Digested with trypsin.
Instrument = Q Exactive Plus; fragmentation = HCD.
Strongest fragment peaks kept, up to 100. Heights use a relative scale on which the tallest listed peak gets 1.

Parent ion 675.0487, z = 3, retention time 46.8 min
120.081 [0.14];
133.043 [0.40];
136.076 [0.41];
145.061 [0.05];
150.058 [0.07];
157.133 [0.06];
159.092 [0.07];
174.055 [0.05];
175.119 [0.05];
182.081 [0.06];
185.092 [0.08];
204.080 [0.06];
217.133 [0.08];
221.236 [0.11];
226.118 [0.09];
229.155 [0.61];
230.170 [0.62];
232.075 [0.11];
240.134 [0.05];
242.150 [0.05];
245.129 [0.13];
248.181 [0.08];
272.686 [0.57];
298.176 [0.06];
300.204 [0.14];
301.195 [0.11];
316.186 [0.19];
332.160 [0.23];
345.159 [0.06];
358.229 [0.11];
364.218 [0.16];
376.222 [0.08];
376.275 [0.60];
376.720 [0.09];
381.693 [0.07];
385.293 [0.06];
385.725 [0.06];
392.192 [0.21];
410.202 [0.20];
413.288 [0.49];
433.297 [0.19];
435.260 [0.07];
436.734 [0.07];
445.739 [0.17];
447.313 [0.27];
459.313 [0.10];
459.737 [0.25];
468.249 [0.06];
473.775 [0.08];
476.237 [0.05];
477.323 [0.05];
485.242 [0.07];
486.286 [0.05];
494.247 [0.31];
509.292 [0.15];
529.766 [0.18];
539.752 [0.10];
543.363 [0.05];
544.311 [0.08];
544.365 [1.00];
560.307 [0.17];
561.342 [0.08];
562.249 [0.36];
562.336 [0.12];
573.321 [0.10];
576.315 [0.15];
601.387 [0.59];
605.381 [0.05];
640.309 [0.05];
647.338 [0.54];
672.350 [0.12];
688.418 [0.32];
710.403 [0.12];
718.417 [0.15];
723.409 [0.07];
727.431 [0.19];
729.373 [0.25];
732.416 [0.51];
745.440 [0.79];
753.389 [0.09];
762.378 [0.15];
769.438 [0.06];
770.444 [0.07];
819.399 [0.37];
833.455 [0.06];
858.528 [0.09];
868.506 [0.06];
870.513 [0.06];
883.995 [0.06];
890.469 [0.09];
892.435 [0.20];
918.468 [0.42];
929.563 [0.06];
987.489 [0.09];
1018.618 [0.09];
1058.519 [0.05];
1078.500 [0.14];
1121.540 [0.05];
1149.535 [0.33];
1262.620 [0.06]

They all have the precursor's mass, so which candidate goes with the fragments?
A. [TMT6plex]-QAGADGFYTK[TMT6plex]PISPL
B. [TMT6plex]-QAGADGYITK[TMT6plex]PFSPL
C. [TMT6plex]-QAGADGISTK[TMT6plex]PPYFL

B = [TMT6plex]-QAGADGYITK[TMT6plex]PFSPL. Number of matched b and y ions: 8 for A, 11 for B and 6 for C.

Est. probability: 99%
Marked peaks: 120.081 (immonium F), 136.076 (immonium Y), 229.155 (y2+), 230.170 (cleaved tag), 298.176 (y3-H2O+), 316.186 (y3+), 358.229 (b1+), 486.286 (b3+), 560.307 (y5+), 672.350 (b5+), 723.409 (b10-H2O++), 729.373 (b6+), 732.416 (b10++), 833.455 (y14++), 892.435 (b7+), 1018.618 (y7+)